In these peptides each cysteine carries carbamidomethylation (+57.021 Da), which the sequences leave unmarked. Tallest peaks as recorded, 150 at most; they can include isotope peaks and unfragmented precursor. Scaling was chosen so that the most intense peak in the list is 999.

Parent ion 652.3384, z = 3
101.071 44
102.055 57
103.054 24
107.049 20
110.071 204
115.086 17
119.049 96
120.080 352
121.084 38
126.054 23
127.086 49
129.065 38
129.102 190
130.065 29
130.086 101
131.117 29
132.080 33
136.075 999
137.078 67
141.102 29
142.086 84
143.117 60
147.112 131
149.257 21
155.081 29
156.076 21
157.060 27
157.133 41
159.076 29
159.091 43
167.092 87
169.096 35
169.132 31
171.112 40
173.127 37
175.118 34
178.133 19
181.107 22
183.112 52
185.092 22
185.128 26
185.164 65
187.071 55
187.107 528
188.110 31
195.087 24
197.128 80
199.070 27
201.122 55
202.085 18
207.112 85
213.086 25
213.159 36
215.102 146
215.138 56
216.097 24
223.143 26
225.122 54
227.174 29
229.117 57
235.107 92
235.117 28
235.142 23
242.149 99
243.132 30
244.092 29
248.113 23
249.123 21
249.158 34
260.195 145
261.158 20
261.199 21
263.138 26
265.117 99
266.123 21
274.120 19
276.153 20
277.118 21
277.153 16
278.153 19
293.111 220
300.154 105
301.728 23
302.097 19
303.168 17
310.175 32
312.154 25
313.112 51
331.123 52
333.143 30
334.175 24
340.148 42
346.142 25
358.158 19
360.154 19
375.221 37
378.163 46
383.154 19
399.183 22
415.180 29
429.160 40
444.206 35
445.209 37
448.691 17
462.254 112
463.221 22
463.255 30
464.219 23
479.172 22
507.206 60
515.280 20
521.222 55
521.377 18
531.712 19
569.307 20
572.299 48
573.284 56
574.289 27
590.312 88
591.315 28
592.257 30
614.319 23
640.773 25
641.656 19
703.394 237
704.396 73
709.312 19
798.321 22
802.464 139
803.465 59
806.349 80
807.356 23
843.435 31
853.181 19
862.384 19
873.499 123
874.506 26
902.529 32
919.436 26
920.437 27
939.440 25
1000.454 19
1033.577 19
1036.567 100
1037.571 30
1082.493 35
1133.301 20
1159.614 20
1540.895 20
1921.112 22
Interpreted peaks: 147.112 (y1 +K), 260.195 (y2 +L), 375.221 (y3 +D), 462.254 (y4 +S), 590.312 (y5 +Q), 703.394 (y6 +L), 802.464 (y7 +V), 873.499 (y8 +A), 1036.567 (y9 +Y), 215.102 (b2 +DV), 378.163 (b3 +Y), 507.206 (b4 +E), 806.349 (b7 +IDA), 919.436 (b8 +L), 1082.493 (b9 +Y), 129.102 (y1-H2O), 130.086 (y1-NH3), 572.299 (y5-H2O), 573.284 (y5-NH3), 360.154 (b3-H2O), 187.107 (a2), 143.117 (internal-AV-CO), 157.133 (internal-AL-CO), 159.076 (internal-DA-CO), 171.112 (internal-AV), 185.128 (internal-AL), 185.164 (internal-VL-CO), 187.071 (internal-DA), 201.122 (internal-ID-CO), 207.112 (internal-YA-CO), 213.159 (internal-VL), 215.138 (internal-EI-CO), 216.097 (internal-QS), 225.122 (internal-EI-H2O), 229.117 (internal-ID), 235.107 (internal-YA), 235.142 (internal-VY-CO), 242.149 (internal-LQ), 243.132 (internal-EI), 249.158 (internal-LY-CO), 263.138 (internal-VY), 265.117 (internal-YE-CO), 277.153 (internal-LY), 293.111 (internal-YE), 300.154 (internal-IDA), 313.112 (internal-QSD-H2O), 331.123 (internal-QSD), 334.175 (internal-YAV), 340.148 (internal-EID-H2O), 358.158 (internal-EID), 444.206 (internal-LQSD), 521.222 (internal-YEID), 101.071 (Q immonium), 102.055 (E immonium), 136.075 (Y immonium), 137.078 (Y immonium 13C), 188.110 (a2 13C), 261.199 (y2 13C), 266.123 (internal-YE-CO 13C), 463.255 (y4 13C), 574.289 (y5-NH3 13C), 591.315 (y5 13C), 704.396 (y6 13C), 803.465 (y7 13C), 807.356 (b7 13C), 874.506 (y8 13C), 920.437 (b8 13C), 1037.571 (y9 13C)
Peptide call: DVYEIDALYAVLQSDLK (0.99)
Intensity explained: 67%
Bond coverage: 13 of 16
Taxon: Brugia malayi
Observed mass: 1953.993 Da
Order taken from the database: D1-V2, I5-A7

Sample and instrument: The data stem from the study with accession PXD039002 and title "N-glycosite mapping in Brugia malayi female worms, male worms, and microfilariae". organism=Brugia malayi. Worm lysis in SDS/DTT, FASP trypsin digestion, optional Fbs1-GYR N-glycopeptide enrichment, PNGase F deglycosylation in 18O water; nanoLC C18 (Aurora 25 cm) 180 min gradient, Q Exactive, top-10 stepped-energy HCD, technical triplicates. Recorded for this sample: material: microfilariae; time: microfilariae; treatment: PNGase F deglycosylation in 18O water; extract: total tryptic peptides (no enrichment). Enzymatic digestion was performed using trypsin. Tandem mass spectra were obtained on Q Exactive by means of HCD fragmentation.